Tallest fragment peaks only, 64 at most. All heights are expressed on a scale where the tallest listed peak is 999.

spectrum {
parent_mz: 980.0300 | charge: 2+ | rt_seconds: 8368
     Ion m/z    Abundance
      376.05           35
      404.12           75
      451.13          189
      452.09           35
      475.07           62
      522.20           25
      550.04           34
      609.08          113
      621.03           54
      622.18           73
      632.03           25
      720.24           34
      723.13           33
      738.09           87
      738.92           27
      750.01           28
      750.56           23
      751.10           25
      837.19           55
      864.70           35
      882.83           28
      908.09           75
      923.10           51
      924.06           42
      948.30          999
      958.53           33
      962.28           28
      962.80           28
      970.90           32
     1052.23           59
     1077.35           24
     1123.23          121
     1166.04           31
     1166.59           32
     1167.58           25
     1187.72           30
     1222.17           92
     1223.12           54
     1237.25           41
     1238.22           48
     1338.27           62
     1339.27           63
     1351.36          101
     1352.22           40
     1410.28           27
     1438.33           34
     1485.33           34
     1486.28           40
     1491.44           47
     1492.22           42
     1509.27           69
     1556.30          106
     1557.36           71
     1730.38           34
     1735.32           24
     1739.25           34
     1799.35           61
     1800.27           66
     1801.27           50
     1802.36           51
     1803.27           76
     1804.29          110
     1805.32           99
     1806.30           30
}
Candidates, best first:
1. [TMTpro]-EM[Oxidation]DADTLIEAVK[TMTpro] - high
Modifications: a TMTpro tag on the N-terminus, oxidation on M2 and a TMTpro tag on K12
Chemical formula: C72[13C]14H145N15[15N]4O29S
Calculated mass: 1958.0527 Da
Measured neutral mass: 1958.045 Da
Order not shown by the fragments: E1-D5, T6-E9
Interpreted peaks: 451.13 y1, 452.09 y1 isotope, 550.04 y2, 621.03 y3, 970.90 prec-H2O^2+, 1077.35 y7, 1338.27 b9, 1339.27 b9 isotope

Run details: The analysed material came from Bacillus phage SPO1. Sample conditions: material: phage-infected cell lysate; extract: soluble protein after heat treatment (PISA); multiplexed conditions: buffer control, 3′3′-cGAMP 200 µM, 3′3′-cGG 200 µM; heat gradient 48–58 °C. The sample was digested using trypsin. Tandem mass spectra were obtained on Orbitrap Eclipse by means of CID fragmentation. The fragment scans are low resolution (about ±0.5 m/z).